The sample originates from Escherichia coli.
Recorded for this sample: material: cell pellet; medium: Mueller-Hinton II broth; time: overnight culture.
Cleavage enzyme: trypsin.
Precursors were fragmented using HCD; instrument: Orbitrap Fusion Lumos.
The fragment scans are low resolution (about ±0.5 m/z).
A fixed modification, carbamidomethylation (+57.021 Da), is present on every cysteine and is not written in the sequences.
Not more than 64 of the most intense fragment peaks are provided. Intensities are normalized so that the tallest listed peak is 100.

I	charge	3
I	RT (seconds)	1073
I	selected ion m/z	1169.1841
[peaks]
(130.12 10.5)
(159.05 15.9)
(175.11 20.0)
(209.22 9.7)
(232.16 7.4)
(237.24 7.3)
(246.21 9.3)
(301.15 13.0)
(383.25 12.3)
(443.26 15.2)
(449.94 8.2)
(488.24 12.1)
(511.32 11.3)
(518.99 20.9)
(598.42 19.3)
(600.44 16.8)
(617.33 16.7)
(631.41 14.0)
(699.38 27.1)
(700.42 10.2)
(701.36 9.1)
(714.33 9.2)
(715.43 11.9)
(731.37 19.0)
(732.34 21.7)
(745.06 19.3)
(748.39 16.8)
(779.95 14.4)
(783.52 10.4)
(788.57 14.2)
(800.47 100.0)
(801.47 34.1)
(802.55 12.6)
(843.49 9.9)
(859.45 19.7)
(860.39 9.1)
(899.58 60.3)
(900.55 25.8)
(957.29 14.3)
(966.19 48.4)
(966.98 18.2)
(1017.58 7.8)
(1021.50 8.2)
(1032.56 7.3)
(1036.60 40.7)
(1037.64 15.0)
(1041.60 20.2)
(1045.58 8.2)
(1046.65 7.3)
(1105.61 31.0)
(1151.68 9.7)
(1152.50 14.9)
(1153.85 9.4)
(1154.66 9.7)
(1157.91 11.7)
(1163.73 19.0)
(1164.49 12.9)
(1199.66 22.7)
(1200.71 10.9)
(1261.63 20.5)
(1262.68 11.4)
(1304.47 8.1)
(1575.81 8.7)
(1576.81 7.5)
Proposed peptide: RMAEENKWTDNAEPTEDSSDYHVTTSQHAR
Assignment confidence: 99%
Mods: none
Monoisotopic mass: 3504.5237 Da
Mass error: +1.9 ppm
Matched intensity: 66%
Bond coverage: 18 of 29
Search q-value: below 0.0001
From protein: Translation initiation factor IF-2 (infB, P0A706)
Position in protein: 208-237
Protein's organism: Escherichia coli
Neutral mass: 3504.530 Da
Fragment assignments: 159.05 is imm. W, 175.11 is y1, 246.21 is y2, 383.25 is y3, 488.24 is b4, 511.32 is y4, 518.99 is y9^2+, 598.42 is y5, 617.33 is b5, 631.41 is b10^2+, 699.38 is y6, 700.42 is y6 isotope, 714.33 is b6-NH3, 731.37 is b6, 745.06 is y13^2+, 783.52 is y7-NH3, 788.57 is b13^2+, 800.47 is y7, 801.47 is y7 isotope, 859.45 is b7, 860.39 is b7 isotope, 899.58 is y8, 900.55 is y8 isotope, 966.19 is y17^2+, 1017.58 is a8, 1021.50 is y18-H2O^2+, 1036.60 is y9, 1037.64 is y9 isotope, 1045.58 is b8, 1199.66 is y10, 1200.71 is y10 isotope, 1261.63 is b10, 1262.68 is b10 isotope, 1304.47 is b22^2+, 1575.81 is b13, 1576.81 is b13 isotope